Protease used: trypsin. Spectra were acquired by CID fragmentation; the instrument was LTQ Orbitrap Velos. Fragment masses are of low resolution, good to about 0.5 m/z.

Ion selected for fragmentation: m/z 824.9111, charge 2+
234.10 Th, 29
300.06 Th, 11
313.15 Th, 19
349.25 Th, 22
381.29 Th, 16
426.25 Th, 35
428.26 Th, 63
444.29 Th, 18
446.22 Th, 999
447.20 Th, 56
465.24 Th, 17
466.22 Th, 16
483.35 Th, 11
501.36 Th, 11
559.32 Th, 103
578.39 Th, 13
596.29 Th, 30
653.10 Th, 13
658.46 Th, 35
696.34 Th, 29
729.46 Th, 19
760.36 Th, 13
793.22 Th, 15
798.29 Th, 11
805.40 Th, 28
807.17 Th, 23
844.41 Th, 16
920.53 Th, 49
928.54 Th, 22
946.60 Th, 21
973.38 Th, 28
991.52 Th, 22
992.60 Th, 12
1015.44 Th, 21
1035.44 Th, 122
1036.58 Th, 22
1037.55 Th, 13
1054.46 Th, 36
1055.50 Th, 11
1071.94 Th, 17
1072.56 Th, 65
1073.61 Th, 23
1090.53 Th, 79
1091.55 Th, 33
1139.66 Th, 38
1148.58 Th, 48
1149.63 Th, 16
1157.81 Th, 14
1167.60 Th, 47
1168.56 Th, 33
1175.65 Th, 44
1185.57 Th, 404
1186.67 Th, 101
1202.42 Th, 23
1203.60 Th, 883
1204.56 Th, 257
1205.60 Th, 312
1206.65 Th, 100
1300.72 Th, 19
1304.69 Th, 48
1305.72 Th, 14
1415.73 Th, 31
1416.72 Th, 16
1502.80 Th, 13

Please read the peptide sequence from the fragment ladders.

The precursor's neutral mass is 1647.808 Da, given m/z 824.9111 and charge 2+.

y series, reading in from the C-terminus, initial value water plus a proton (19.018):
y2 234.10: +215.08 = possibly K/Q + S, or N + T (order not shown)
y3 349.25: +115.15 = D
y4 446.22: +96.97 = P
y5 559.32: +113.10 = L/I
y6 658.46: +99.14 = V
y7 805.40: +146.94 = perhaps F, or M(+15.99)
y8 920.53: +115.13 = D
y9 1035.44: +114.91 = D
y10 1148.58: +113.14 = L/I
y11 1205.60: +57.02 = G
y12 1304.69: +99.09 = V
How far from the last y ion to MH+? 344.12 = an unresolved gap

b ions in order from the N-terminus, measured from a proton (1.007):
b 444.29: +443.28 = an unresolved gap
b 844.41: +400.12 = an unresolved gap
b 991.52: +147.11 = perhaps F, or M(+15.99)
b 1090.53: +99.01 = V
b 1203.60: +113.07 = L/I
b 1415.73: +212.13 = possibly D + P, or L/I + V (order not shown)
End of the b ladder to MH+ - H2O: 215.07 = possibly K/Q + S, or N + T (order not shown)

So far the sequence reads [344.12]VGLDD[147.11]VLPD[215.08], with masses in place of the unread parts. L = Leu or Ile.

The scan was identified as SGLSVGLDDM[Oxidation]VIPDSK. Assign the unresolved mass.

SGLS weighs 344.170, for the gap of 344.12.
M[Oxidation] weighs 147.035, for the gap of 147.11.
SK weighs 215.127, for the gap of 215.08.
Total: 1647.803 Da calculated, 1647.808 Da from the precursor.

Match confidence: 99%
Assignments:
m/z 446.22: y4
m/z 1203.60: b12
m/z 1185.57: b12-18
m/z 1205.60: y11
m/z 1204.56: b12 isotope
m/z 1035.44: y9
m/z 559.32: y5
m/z 1186.67: b12-18 isotope
m/z 1206.65: y11 isotope
m/z 1090.53: b11
m/z 1072.56: b11-18
m/z 428.26: y4-18
m/z 447.20: y4 isotope
m/z 920.53: y8
m/z 1304.69: y12
m/z 1148.58: y10
m/z 1175.65: a12
m/z 658.46: y6
m/z 426.25: b5-18
m/z 1091.55: b11 isotope
m/z 1415.73: b14
m/z 596.29: b7-18
m/z 696.34: y13(2+)
m/z 234.10: y2
m/z 973.38: b10-18
m/z 805.40: y7
m/z 1073.61: b11-18 isotope
m/z 991.52: b10
m/z 349.25: y3
m/z 1036.58: y9 isotope
m/z 444.29: b5
m/z 844.41: b9
m/z 1149.63: y10 isotope
m/z 1416.72: b14 isotope
m/z 1305.72: y12 isotope
m/z 992.60: b10 isotope